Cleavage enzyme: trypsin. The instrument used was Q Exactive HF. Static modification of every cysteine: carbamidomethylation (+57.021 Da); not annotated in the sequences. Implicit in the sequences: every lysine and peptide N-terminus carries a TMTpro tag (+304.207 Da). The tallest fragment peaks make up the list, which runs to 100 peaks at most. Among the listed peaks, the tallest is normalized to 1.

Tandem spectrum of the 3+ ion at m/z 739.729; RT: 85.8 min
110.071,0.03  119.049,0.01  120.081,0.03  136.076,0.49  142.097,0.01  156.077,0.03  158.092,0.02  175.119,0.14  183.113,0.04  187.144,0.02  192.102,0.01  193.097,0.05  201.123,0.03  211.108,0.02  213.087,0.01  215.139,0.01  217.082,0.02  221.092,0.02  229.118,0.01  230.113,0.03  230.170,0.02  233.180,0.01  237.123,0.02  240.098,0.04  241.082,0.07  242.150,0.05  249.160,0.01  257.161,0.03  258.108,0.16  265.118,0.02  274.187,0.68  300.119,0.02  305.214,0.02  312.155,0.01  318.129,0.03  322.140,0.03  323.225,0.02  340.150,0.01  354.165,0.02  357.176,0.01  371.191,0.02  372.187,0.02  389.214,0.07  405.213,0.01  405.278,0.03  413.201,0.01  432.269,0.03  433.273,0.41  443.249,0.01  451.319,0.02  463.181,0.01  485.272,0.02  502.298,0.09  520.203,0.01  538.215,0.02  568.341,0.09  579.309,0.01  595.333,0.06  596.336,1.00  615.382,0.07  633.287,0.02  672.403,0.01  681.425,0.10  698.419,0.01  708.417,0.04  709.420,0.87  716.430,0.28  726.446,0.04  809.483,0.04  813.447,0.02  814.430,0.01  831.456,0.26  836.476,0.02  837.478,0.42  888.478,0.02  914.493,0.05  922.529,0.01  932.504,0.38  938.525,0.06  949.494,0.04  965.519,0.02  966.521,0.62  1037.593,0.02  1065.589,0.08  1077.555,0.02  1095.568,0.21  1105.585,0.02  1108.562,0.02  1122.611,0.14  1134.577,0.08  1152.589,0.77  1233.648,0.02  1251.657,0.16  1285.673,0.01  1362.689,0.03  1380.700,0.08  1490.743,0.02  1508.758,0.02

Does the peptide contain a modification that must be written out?
No, there is none to report.

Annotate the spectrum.
- y1+, 175.119
- y2+, 274.187
- y3+, 389.214
- y4+, 502.298
- y5+, 615.382
- y6+, 716.430
- y7+, 831.456
- y8+, 932.504
- y9+, 1095.568
- y10+, 1152.589
- y11+, 1251.657
- y12+, 1380.700
- y13+, 1508.758
- b1+, 433.273
- b2+, 596.336
- b3+, 709.420
- b4+, 837.478
- b5+, 966.521
- b6+, 1065.589
- b7+, 1122.611
- b8+, 1285.673
- y1-NH3+, 158.092
- y2-NH3+, 257.161
- y3-NH3+, 372.187
- y4-NH3+, 485.272
- y6-H2O+, 698.419
- y7-H2O+, 813.447
- y7-NH3+, 814.430
- y8-H2O+, 914.493
- y9-H2O+, 1077.555
- y10-H2O+, 1134.577
- y11-H2O+, 1233.648
- y12-H2O+, 1362.689
- y13-H2O+, 1490.743
- b2-NH3+, 579.309
- b5-NH3+, 949.494
- b7-NH3+, 1105.585
- a1+, 405.278
- a2+, 568.341
- a3+, 681.425
- a4+, 809.483
- a5+, 938.525
- a6+, 1037.593
- int(TI-CO), 187.144
- int(GY-CO), 193.097
- int(EV-CO), 201.123
- int(EV-H2O), 211.108
- int(TI), 215.139
- int(TD), 217.082
- int(GY), 221.092
- int(EV), 229.118
- int(QE-CO), 230.113
- int(YT-CO), 237.123
- int(QE-H2O), 240.098
- int(LQ), 242.150
- int(QE), 258.108
- int(YT), 265.118
- int(TDT-H2O), 300.119
- int(TDT), 318.129
- int(GYT), 322.140
- int(QEV), 357.176
- int(LQE), 371.191
- int(YLQ), 405.213
- int(DTIL), 443.249
- immonium Y, 136.076
- tag ion, 305.214

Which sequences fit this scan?
  QYLQEVGYTDTILDVR [0.99]

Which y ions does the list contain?
y1, y2, y3, y4, y5, y6, y7, y8, y9, y10, y11, y12 and y13.

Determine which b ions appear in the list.
b1, b2, b3, b4, b5, b6, b7 and b8.